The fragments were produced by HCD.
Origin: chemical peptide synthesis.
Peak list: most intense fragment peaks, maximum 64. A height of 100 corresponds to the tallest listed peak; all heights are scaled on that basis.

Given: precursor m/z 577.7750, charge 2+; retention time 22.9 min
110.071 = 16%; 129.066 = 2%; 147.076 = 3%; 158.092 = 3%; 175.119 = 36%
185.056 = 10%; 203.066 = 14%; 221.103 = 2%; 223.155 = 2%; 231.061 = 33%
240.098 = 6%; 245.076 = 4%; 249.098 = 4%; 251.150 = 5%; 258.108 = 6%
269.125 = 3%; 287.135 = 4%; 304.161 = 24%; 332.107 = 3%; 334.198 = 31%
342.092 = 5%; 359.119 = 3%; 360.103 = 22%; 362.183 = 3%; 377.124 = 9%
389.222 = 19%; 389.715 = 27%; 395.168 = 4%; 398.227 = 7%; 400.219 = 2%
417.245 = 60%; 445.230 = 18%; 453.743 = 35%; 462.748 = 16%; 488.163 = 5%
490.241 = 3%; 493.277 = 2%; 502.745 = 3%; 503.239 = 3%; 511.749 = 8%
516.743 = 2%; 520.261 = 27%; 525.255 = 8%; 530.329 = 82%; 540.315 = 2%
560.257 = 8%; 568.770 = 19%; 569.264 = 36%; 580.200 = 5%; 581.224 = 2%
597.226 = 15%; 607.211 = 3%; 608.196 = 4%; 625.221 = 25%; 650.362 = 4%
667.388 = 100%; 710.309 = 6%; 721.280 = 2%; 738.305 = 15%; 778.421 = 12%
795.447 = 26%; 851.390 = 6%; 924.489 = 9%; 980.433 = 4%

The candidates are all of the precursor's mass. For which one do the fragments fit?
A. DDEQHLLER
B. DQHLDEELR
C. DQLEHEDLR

It's A: DDEQHLLER. The number of matched b and y ions is 18 for A, 5 for B and 3 for C.

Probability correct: 99%
Identified fragments:
imm H	110.071
y1-NH3+	158.092
y1+	175.119
a2+	203.066
int HL-CO	223.155
b2+	231.061
int EQ-H2O	240.098
int DE	245.076
int HL	251.150
int EQ	258.108
y2-NH3+	287.135
y2+	304.161
a3+	332.107
y5++	334.198
b3-H2O+	342.092
b3+	360.103
y6-H2O++	389.222
y6-NH3++	389.715
int EQH	395.168
y6++	398.227
y3-NH3+	400.219
y3+	417.245
y7-H2O++	453.743
y7++	462.748
b4+	488.163
int HLLE	493.277
y8-NH3++	511.749
y8++	520.261
y4+	530.329
prec-H2O++	568.770
prec-NH3++	569.264
a5+	597.226
b5-H2O+	607.211
b5-NH3+	608.196
b5+	625.221
y5-NH3+	650.362
y5+	667.388
a6+	710.309
b6-NH3+	721.280
b6+	738.305
y6-NH3+	778.421
y6+	795.447
b7+	851.390
y7+	924.489
b8+	980.433